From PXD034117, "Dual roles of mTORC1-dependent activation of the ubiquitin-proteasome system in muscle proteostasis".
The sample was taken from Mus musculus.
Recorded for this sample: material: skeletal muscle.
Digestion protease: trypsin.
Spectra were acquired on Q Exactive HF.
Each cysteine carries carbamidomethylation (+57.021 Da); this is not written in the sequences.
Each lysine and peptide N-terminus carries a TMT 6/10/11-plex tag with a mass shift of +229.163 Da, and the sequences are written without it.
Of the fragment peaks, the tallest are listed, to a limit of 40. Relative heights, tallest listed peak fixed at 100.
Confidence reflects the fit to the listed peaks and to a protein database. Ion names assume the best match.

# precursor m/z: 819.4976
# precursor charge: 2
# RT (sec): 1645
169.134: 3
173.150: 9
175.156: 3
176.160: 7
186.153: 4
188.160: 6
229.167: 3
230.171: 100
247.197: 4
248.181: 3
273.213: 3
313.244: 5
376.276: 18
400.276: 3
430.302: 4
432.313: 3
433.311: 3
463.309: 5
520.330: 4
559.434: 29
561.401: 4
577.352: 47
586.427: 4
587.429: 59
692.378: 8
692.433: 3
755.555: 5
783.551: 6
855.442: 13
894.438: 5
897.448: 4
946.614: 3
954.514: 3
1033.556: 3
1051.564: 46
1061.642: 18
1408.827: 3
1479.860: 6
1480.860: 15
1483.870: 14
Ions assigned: y1 = 376.276, y2 = 463.309, y3 = 520.330, y4 = 577.352, y5 = 692.378, y6 = 855.442, y7 = 954.514, y8 = 1051.564, b1 = 587.429, b3 = 783.551, b4 = 946.614, b5 = 1061.642, y8-H2O = 1033.556, a1 = 559.434, a3 = 755.555, cleaved tag = 230.171
Possible peptides:
1) KPVYDGGSK | firm
Mods: only the fixed ones; Monoisotopic mass: 1636.9757 Da; Explained intensity: 75%; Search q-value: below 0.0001; Protein: Titin (Ttn, A2ASS6); Organism: Mus musculus